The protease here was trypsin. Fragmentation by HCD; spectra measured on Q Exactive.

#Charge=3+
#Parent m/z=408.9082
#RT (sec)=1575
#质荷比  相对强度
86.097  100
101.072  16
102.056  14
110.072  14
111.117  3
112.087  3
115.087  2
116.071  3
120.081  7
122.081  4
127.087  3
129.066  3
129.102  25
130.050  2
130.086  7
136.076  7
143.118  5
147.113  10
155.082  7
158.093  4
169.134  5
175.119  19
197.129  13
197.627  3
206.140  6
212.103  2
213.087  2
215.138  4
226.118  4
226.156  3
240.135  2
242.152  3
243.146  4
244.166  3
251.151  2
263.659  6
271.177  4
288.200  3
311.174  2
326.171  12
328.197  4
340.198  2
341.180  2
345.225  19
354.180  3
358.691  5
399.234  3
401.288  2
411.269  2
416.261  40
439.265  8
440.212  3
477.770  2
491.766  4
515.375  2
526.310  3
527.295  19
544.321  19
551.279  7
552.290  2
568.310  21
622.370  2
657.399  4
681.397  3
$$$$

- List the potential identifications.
  - KNPVEIQAGLR (confidence 99%)

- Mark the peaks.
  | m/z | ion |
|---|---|
| 86.10 | Imm-L/I |
| 101.07 | Imm-Q |
| 102.06 | Imm-E |
| 112.09 | Imm-R-NH3 |
| 129.07 | AG internal |
| 158.09 | y1-NH3 |
| 169.13 | PV-CO internal |
| 175.12 | y1 |
| 197.13 | PV internal |
| 212.10 | NP internal |
| 226.12 | b2-NH3 |
| 242.15 | IQ internal |
| 243.15 | b2 |
| 271.18 | y2-NH3 |
| 288.20 | y2 |
| 311.17 | NPV internal |
| 326.17 | PVE internal |
| 328.20 | y3-NH3 |
| 340.20 | b3 |
| 345.23 | y3 |
| 399.23 | y4-NH3 |
| 411.27 | a4 |
| 416.26 | y4 |
| 439.27 | b4 |
| 440.21 | NPVE internal |
| 527.30 | y5-NH3 |
| 544.32 | y5 |
| 551.28 | b5-NH3 |
| 568.31 | b5 |
| 657.40 | y6 |
| 681.40 | b6 |

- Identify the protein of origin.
  Voltage-dependent L-type calcium channel subunit alpha (CACNA1S, G1MQJ3, Meleagris gallopavo), residues 1621 to 1631 (other genes whose proteins hold it: 1).

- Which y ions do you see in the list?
  y1, y2, y3, y4, y5 and y6.